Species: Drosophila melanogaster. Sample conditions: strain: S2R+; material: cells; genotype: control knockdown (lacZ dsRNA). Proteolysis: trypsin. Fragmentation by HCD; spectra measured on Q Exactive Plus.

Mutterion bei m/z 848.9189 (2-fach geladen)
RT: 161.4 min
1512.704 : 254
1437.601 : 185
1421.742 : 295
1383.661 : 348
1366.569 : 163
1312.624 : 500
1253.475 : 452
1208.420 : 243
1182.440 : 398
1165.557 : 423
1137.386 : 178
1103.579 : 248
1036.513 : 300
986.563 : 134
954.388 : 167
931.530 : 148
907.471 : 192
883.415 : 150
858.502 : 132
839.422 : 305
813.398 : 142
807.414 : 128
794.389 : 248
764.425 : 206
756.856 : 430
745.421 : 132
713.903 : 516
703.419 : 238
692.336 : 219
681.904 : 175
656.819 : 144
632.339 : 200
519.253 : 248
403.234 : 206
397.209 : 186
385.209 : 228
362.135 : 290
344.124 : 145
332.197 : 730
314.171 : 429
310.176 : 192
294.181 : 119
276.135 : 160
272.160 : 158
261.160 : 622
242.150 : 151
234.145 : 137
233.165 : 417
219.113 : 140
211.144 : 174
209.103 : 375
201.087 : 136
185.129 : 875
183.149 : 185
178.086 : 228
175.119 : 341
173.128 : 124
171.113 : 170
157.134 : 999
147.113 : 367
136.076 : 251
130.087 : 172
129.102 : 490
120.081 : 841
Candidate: AIEAFEEIC[+125.0477]QKYK (prob. 0.99)
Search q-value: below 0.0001
Protein: Leucine-rich PPR motif-containing protein, mitochondrial (bsf, Q9VJ86)
Protein positions: 844-856
Protein's organism: Drosophila melanogaster
Matched peaks:
- 120.081: immonium F
- 129.102: y1-H2O
- 130.087: y1-NH3
- 136.076: immonium Y
- 147.113: y1
- 157.134: a2
- 185.129: b2
- 201.087: int. EA
- 219.113: int. AF
- 310.176: y2
- 314.171: b3
- 385.209: b4
- 656.819: y9²⁺
- 692.336: y10²⁺
- 756.856: y11²⁺
- 794.389: y5
- 813.398: y12²⁺
- 907.471: y6
- 1036.513: y7
- 1165.557: y8
- 1312.624: y9
- 1383.661: y10
- 1512.704: y11
Likely co-fragmented peptide: FQSSNFQLLISQER [z=2] - y1 175.119, b2 276.135, y4 519.253, y5 632.339, y6 745.421, y7 858.502, y8 986.563, y12 1421.742